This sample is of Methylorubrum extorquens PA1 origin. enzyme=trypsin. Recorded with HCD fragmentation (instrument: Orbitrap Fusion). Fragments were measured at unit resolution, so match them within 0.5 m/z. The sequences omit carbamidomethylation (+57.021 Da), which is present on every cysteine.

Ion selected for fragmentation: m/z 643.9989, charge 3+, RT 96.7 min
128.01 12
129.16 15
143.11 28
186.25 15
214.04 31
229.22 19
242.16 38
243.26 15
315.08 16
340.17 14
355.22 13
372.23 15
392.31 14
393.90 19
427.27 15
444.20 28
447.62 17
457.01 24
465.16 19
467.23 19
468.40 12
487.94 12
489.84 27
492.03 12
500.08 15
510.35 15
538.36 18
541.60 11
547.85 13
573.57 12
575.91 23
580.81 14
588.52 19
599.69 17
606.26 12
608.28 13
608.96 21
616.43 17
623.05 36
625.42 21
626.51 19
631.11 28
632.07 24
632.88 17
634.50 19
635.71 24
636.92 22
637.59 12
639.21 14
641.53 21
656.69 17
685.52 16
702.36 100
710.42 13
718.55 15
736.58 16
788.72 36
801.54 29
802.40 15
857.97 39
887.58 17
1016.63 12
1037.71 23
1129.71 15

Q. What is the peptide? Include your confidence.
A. SPEIDVFVELVGGSEGPAK
Confidence: very high
Could also be: nothing close

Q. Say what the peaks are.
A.
y6	588.52
y8	702.36
y9	801.54
b6	641.53
b7	788.72
b8	887.58
b9	1016.63
b10	1129.71
y8-NH3	685.52
b9-H2O 2+	500.08
b12-H2O 2+	634.50
y9 M+1	802.40

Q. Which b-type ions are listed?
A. b6, b7, b8, b9 and b10.

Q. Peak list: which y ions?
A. y6, y8 and y9.

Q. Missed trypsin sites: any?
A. Missed cleavages: none.